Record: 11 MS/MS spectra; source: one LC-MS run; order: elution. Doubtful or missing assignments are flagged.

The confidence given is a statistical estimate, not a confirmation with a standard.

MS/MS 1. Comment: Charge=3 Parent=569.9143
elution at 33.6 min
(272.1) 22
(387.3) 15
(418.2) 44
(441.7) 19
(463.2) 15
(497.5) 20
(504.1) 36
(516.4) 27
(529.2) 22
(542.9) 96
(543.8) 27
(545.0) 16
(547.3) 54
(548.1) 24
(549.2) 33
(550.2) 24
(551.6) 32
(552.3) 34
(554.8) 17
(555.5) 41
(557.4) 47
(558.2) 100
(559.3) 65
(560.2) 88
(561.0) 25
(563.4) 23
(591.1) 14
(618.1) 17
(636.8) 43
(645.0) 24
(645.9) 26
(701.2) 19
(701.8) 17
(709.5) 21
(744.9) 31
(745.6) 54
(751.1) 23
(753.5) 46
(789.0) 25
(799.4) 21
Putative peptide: IADSSVQTDDEEGEGR 90%
Precursor error: -1.2 ppm; Intensity explained: 22%
Assigned peaks: [(547.3, "y5"), (418.2, "y4"), (636.8, "b12-H2O++"), (504.1, "y9++"), (645.9, "b12++"), (272.1, "a3"), (529.2, "y5-H2O"), (701.2, "b7"), (618.1, "y11++"), (387.3, "b4")]

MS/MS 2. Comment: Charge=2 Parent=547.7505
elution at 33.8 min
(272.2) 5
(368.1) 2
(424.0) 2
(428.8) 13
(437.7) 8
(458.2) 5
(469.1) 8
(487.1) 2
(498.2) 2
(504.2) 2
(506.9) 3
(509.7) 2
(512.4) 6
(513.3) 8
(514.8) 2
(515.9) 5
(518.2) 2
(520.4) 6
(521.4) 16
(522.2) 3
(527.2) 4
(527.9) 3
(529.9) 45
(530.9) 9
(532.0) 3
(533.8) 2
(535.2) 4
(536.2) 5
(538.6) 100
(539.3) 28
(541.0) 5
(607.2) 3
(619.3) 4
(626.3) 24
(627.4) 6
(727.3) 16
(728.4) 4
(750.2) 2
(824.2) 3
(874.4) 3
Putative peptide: GYM[Oxidation]TPAGPER 90%
Precursor error: +0.2 ppm; Intensity explained: 52%; Protein match: Protein bassoon (Bsn, O88778)
Assigned peaks: [(538.6, "precursor-H2O++"), (626.3, "y6"), (727.3, "y7"), (428.8, "y8-H2O++"), (437.7, "y8++"), (469.1, "b4"), (627.4, "y6 isotope"), (458.2, "y4"), (728.4, "y7 isotope"), (619.3, "b6-H2O"), (874.4, "y8"), (368.1, "b3")]

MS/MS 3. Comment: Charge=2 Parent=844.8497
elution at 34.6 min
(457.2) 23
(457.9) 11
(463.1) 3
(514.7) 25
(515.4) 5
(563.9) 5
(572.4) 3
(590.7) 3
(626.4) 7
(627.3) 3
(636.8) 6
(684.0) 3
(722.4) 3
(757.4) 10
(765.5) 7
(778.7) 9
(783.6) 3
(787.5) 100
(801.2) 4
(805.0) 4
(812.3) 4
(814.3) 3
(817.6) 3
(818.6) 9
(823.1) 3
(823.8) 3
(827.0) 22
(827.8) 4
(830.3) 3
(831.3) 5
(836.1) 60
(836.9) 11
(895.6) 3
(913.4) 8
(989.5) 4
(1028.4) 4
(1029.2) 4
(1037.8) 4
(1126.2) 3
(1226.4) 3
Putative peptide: DTAEEDDRMYGGSSR 90%
Precursor error: +6.2 ppm; Intensity explained: 67%; Protein match: Protein bassoon (Bsn, O88778)
Assigned peaks: [(787.5, "y14++"), (836.1, "precursor-H2O++"), (514.7, "y9++"), (457.2, "y8++"), (757.4, "y7"), (778.7, "y14-H2O++"), (913.4, "y8"), (626.4, "y6"), (636.8, "y11++"), (1028.4, "y9"), (627.3, "y6 isotope"), (1226.4, "b10"), (572.4, "y10++"), (895.6, "y8-H2O"), (463.1, "y5")]

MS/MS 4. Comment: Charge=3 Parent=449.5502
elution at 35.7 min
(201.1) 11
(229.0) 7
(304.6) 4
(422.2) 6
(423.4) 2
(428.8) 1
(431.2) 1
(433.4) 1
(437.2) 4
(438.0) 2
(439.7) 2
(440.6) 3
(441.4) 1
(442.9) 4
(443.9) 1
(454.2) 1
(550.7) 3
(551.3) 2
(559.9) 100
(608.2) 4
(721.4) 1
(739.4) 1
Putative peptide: DLGKPEVGEC[Carbamidomethyl]SR 90%
Precursor error: -0.6 ppm; Intensity explained: 85%; Protein match: Citron rho-interacting kinase (Cit, E9PSL7)
Assigned peaks: [(559.9, "y10++"), (201.1, "a2"), (229.0, "b2"), (422.2, "y3"), (304.6, "y5++"), (608.2, "y5"), (550.7, "y10-H2O++"), (423.4, "y3 isotope"), (739.4, "b7")]

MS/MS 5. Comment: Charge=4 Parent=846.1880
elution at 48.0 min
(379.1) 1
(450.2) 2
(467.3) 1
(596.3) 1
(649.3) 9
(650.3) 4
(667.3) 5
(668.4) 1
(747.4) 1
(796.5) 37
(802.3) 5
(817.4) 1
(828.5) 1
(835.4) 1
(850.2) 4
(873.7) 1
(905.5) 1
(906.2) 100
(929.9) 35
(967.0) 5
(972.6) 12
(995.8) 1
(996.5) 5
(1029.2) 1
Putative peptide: EAPVAQAPAPPPGQKPAGDAAAGSGSGVLGRPVM[Oxidation]EK 90%
Precursor error: +2.4 ppm; Intensity explained: 66%; Protein match: Protein bassoon (Bsn, O88778)
Assigned peaks: [(906.2, "y29+++"), (929.9, "y30+++"), (649.3, "b7-H2O"), (667.3, "b7"), (802.3, "y17++"), (668.4, "b7 isotope")]

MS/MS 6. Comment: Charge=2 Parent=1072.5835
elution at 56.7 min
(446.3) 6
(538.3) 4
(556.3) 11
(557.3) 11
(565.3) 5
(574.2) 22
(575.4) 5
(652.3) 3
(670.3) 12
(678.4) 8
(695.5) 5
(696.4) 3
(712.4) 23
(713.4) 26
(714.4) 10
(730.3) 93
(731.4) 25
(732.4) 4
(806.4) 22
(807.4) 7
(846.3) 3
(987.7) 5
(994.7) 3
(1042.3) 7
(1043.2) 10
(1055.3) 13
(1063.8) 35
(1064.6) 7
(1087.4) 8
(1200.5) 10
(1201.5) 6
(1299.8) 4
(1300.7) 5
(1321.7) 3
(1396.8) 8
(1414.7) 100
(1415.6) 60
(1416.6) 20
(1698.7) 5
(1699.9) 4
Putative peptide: VAAGHELQPLAIVDQRPSSR 90%
Precursor error: +1.2 ppm; Intensity explained: 79%
Assigned peaks: [(1414.7, "b14"), (730.3, "y6"), (1415.6, "b14 isotope"), (1063.8, "precursor-H2O++"), (713.4, "y6-NH3"), (731.4, "y6 isotope"), (712.4, "y6-H2O"), (806.4, "b8"), (670.3, "y12++"), (556.3, "y10-H2O++ or y10-NH3++"), (1200.5, "b12"), (714.4, "y6-NH3 isotope"), (1087.4, "b11"), (678.4, "b7"), (1396.8, "b14-H2O"), (807.4, "b8 isotope"), (446.3, "y4"), (1201.5, "b12 isotope"), (1698.7, "b16"), (987.7, "y18++"), (565.3, "b6"), (1299.8, "b13"), (1321.7, "y12-NH3")]

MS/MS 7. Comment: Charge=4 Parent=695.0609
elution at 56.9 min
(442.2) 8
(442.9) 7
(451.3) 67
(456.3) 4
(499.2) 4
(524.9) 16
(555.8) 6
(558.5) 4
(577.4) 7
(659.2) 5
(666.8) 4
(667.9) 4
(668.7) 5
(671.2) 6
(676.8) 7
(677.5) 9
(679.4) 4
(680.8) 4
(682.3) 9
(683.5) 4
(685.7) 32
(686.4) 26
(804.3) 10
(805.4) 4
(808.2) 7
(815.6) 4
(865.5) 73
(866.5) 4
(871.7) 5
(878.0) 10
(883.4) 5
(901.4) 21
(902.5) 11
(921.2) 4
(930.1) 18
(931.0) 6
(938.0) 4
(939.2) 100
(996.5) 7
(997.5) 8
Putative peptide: MGQAGSTISNSHAQPFDFPDDNQNAK 60%; something else 40%
Assigned peaks: [(939.2, "b18++"), (865.5, "b17++"), (451.3, "y8++"), (685.7, "b14++"), (901.4, "y8"), (930.1, "b18-H2O++"), (524.9, "y9++"), (902.5, "y8 isotope"), (804.3, "y7"), (883.4, "y8-H2O"), (805.4, "y7 isotope")]

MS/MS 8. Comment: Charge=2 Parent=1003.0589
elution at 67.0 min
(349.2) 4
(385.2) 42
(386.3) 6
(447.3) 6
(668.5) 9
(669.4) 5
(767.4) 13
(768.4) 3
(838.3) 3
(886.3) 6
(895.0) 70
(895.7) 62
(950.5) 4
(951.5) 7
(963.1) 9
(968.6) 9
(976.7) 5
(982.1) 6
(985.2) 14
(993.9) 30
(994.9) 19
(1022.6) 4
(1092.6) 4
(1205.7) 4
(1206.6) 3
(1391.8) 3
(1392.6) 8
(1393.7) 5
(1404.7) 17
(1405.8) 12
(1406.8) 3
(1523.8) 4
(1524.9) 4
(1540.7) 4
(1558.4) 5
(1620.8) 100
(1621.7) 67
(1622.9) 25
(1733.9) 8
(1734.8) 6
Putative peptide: SEPQVEIIVSRPIGDIPR 90%
Precursor error: +1.4 ppm; Intensity explained: 60%
Assigned peaks: [(1620.8, "b15"), (895.0, "y16++"), (1621.7, "b15 isotope"), (385.2, "y3"), (993.9, "precursor-H2O++"), (767.4, "y7"), (668.5, "y12++ or b12++"), (1733.9, "b16"), (386.3, "y3 isotope"), (1734.8, "b16 isotope"), (1092.6, "y10-NH3"), (1205.7, "y11-NH3"), (950.5, "y17-H2O++"), (1206.6, "y11-NH3 isotope"), (768.4, "y7 isotope")]

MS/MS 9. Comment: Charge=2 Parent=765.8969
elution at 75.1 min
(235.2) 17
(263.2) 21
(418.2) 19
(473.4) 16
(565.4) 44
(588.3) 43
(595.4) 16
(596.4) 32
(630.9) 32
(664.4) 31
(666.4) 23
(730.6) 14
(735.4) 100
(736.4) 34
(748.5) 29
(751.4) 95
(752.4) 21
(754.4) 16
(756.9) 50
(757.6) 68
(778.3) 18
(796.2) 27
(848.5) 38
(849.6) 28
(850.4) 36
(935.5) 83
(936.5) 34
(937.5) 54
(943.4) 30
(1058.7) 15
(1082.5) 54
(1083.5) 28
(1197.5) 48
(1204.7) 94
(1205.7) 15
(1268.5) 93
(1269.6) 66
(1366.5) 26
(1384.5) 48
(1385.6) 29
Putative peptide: YVADFSLFDQVVK 99%
Precursor error: +1.7 ppm; Intensity explained: 59%; Protein match: ATP-sensitive inward rectifier potassium channel 10 (Kcnj10, P49655)
Assigned peaks: [(735.4, "y6"), (1268.5, "y11"), (935.5, "y8"), (1269.6, "y11 isotope"), (1082.5, "y9"), (756.9, "precursor-H2O++"), (1384.5, "b12"), (1197.5, "y10"), (588.3, "y5"), (848.5, "y7"), (936.5, "y8 isotope"), (736.4, "y6 isotope"), (596.4, "b5"), (943.4, "b8"), (1385.6, "b12 isotope"), (1083.5, "y9 isotope"), (796.2, "b7"), (1366.5, "b12-H2O"), (263.2, "b2"), (778.3, "b7-H2O"), (235.2, "a2"), (473.4, "y4")]

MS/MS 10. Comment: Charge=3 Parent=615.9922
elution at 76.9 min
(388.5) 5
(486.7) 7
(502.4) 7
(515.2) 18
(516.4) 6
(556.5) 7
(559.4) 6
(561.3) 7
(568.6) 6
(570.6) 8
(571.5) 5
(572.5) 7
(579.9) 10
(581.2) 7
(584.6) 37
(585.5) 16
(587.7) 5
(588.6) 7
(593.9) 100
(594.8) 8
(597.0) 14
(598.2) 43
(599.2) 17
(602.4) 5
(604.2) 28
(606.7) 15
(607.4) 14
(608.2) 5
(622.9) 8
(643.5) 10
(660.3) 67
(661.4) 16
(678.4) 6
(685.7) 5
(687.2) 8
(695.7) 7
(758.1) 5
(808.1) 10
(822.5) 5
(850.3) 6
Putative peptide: VDLQQQIM[Oxidation]TIVDELGK 90%
Precursor error: -0.3 ppm; Intensity explained: 43%
Assigned peaks: [(593.9, "b10++"), (660.3, "y6"), (584.6, "b10-H2O++ or b5"), (661.4, "y6 isotope"), (643.5, "b11++"), (561.3, "y5"), (486.7, "b8++")]

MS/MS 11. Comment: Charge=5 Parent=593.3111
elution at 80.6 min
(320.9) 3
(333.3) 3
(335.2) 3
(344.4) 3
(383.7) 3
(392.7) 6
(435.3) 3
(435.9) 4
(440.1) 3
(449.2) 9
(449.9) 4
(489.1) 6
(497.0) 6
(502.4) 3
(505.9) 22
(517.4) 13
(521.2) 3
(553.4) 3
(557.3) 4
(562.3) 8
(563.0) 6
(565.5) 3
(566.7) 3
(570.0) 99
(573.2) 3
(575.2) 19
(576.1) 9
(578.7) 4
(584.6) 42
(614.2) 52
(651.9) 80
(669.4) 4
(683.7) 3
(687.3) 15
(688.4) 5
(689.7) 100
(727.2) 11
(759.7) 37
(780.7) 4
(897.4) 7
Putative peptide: FSHDVTPIILAAHC[Carbamidomethyl]QEYEIVHTLLR 90%
Precursor error: +0.7 ppm; Intensity explained: 55%
Assigned peaks: [(689.7, "y17+++"), (651.9, "y16+++"), (614.2, "y15+++"), (759.7, "y19+++"), (505.9, "b9++"), (687.3, "b6"), (727.2, "y18+++"), (449.2, "b8++"), (897.4, "b8"), (688.4, "b6 isotope"), (502.4, "y4")]

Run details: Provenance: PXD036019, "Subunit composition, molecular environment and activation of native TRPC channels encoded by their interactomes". Species listed for the study: Mus musculus and Rattus norvegicus. Conditions of this sample: material: brain plasma membrane-enriched fraction; extract: solubilised in ComplexioLyte CL-91. enzyme=trypsin. Fragment m/z values are accurate only to about 0.5.